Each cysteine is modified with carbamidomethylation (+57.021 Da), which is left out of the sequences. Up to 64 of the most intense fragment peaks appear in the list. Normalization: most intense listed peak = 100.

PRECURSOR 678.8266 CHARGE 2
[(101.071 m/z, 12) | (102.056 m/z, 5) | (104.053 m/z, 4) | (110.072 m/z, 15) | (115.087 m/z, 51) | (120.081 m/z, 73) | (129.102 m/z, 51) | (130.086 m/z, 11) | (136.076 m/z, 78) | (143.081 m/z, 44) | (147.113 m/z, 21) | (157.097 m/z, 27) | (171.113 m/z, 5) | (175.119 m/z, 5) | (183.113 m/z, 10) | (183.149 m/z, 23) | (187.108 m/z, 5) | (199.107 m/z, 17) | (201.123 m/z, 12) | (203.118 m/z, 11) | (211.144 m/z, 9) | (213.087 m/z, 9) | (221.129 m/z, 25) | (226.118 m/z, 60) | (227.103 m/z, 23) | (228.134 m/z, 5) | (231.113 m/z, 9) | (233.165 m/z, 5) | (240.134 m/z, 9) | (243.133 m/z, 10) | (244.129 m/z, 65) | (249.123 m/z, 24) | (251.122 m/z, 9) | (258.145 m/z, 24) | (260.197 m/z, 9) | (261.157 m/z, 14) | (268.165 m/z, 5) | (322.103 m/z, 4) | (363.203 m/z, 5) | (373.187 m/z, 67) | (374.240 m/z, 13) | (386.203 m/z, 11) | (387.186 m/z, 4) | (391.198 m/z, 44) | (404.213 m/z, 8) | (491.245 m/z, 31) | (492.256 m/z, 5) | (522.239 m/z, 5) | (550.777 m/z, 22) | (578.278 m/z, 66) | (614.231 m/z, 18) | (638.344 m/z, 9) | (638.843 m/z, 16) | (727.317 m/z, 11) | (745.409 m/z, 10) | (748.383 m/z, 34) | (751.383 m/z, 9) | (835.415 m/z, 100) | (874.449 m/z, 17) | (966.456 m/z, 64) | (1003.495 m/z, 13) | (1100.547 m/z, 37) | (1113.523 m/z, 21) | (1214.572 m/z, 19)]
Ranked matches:
- (carb)-VTFMSAVSSQEK 0.90
Mods: carbamylation on the N-terminus
Formula: C57H93N15O21S
Protein: Leucyl-cystinyl aminopeptidase (Lnpep, Q8C129)
Residues: 219-230
Neutral mass: 1355.639 Da
Order not fixed by the main ion series: A6-V7, Q10-E11
Fragment assignments:
[(101.071 m/z, 12) (imm. Q) | (102.056 m/z, 5) (imm. E) | (104.053 m/z, 4) (imm. M) | (110.072 m/z, 15) (n/a) | (115.087 m/z, 51) (a1) | (120.081 m/z, 73) (imm. F) | (129.102 m/z, 51) (y1-H2O) | (130.086 m/z, 11) (y1-NH3) | (136.076 m/z, 78) (n/a) | (143.081 m/z, 44) (b1) | (147.113 m/z, 21) (y1) | (157.097 m/z, 27) (n/a) | (171.113 m/z, 5) (int. AV) | (175.119 m/z, 5) (n/a) | (183.113 m/z, 10) (n/a) | (183.149 m/z, 23) (n/a) | (187.108 m/z, 5) (int. VS) | (199.107 m/z, 17) (n/a) | (201.123 m/z, 12) (n/a) | (203.118 m/z, 11) (n/a) | (211.144 m/z, 9) (n/a) | (213.087 m/z, 9) (n/a) | (221.129 m/z, 25) (int. TF-CO) | (226.118 m/z, 60) (b2-H2O) | (227.103 m/z, 23) (n/a) | (228.134 m/z, 5) (n/a) | (231.113 m/z, 9) (int. TF-H2O) | (233.165 m/z, 5) (n/a) | (240.134 m/z, 9) (n/a) | (243.133 m/z, 10) (n/a) | (244.129 m/z, 65) (b2) | (249.123 m/z, 24) (int. TF) | (251.122 m/z, 9) (n/a) | (258.145 m/z, 24) (y2-H2O) | (260.197 m/z, 9) (n/a) | (261.157 m/z, 14) (n/a) | (268.165 m/z, 5) (n/a) | (322.103 m/z, 4) (n/a) | (363.203 m/z, 5) (a3) | (373.187 m/z, 67) (b3-H2O) | (374.240 m/z, 13) (n/a) | (386.203 m/z, 11) (y3-H2O) | (387.186 m/z, 4) (y3-NH3) | (391.198 m/z, 44) (b3) | (404.213 m/z, 8) (y3) | (491.245 m/z, 31) (y4) | (492.256 m/z, 5) (n/a) | (522.239 m/z, 5) (b4) | (550.777 m/z, 22) (n/a) | (578.278 m/z, 66) (y5) | (614.231 m/z, 18) (n/a) | (638.344 m/z, 9) (n/a) | (638.843 m/z, 16) (n/a) | (727.317 m/z, 11) (n/a) | (745.409 m/z, 10) (n/a) | (748.383 m/z, 34) (y7) | (751.383 m/z, 9) (n/a) | (835.415 m/z, 100) (y8) | (874.449 m/z, 17) (n/a) | (966.456 m/z, 64) (y9) | (1003.495 m/z, 13) (n/a) | (1100.547 m/z, 37) (n/a) | (1113.523 m/z, 21) (y10) | (1214.572 m/z, 19) (y11)]

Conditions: Sample origin: Mus musculus. Conditions of this sample: strain: NIH3T3; material: cell lysate; extract: biotinylated 20(S)-hydroxycholesterol probe pulldown. The digesting enzyme was trypsin. Spectra were acquired by HCD fragmentation.